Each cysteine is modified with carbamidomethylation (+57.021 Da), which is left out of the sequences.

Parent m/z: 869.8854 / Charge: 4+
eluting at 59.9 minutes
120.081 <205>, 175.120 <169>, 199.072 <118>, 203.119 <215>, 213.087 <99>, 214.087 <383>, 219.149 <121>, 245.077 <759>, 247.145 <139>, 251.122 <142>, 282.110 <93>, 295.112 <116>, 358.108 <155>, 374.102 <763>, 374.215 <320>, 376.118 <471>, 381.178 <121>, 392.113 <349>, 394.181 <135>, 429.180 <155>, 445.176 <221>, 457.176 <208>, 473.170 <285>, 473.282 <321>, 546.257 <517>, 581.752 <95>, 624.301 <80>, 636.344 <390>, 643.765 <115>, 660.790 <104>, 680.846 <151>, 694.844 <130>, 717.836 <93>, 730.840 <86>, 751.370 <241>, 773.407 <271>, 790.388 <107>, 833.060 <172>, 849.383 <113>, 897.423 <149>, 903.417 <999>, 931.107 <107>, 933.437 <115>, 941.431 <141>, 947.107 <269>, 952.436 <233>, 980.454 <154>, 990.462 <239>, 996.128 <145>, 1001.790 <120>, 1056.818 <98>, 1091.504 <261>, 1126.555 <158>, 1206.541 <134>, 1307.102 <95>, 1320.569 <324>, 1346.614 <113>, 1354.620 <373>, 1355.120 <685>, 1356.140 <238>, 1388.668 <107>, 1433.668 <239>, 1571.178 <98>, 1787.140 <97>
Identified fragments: 175.12 [y1 +R], 374.22 [y4 +GAA], 473.28 [y5 +V], 636.34 [y6 +Y], 773.41 [y7 +H], 933.44 [y8 +C], 990.46 [y9 +G], 1091.50 [y10 +T], 546.26 [y10²⁺], 1206.54 [y11 +D], 1320.57 [y12 +N], 660.79 [y12²⁺], 1433.67 [y13 +L], 1126.56 [y19²⁺], 751.37 [y19³⁺], 1354.62 [y23²⁺], 903.42 [y23³⁺], 952.44 [y24³⁺ +M[Oxidation]], 245.08 [b2 +ED], 376.12 [b3 +M], 358.11 [b3-H2O], 457.18 [b4-H2O], 213.09 [int PD], 219.15 [int VF-CO], 247.15 [int VF], 295.11 [int FM[Oxidation]], 394.18 [int VFM[Oxidation]], 120.08 [imm. F], 1355.12 [y23²⁺ iso1]
Proposed sequence: EDMVFM[Oxidation]PDEDERKEYILNDTGCHYVGAAR
Estimated confidence: 60%
Lower-ranked matches: EDM[Oxidation]VFMPDEDERKEYILNDTGCHYVGAAR (35%)
Same sequence; the site is what is uncertain.
From protein: Protein-glutamine gamma-glutamyltransferase 4 (TGM4, P49221); Precursor neutral mass: 3475.512 Da

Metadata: Sample organism: Homo sapiens. The proteins underwent trypsin digestion. MS2 fragmentation method: HCD.